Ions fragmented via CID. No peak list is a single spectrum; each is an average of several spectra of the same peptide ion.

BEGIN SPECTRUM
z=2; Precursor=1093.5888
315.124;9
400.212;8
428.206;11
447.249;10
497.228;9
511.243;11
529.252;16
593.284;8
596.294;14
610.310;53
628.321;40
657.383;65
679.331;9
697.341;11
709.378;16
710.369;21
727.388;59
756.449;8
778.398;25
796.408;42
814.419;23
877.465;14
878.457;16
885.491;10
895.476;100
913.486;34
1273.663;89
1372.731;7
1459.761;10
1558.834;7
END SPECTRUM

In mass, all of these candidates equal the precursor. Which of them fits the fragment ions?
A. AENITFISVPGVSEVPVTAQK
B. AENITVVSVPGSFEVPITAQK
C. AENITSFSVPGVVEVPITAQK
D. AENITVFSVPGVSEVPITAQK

B.

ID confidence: confident
Ion assignments: y4 (447.249), y6 (657.383), y7 (756.449), y8 (885.491), y12 (1273.663), y13 (1372.731), y14 (1459.761), y15 (1558.834), b3 (315.124), b4 (428.206), b5 (529.252), b6 (628.321), b7 (727.388), b8 (814.419), b9 (913.486), b5-H2O (511.243), b6-H2O (610.310), b7-H2O (709.378), b7-NH3 (710.369), b8-H2O (796.408), b9-H2O (895.476), a4 (400.212)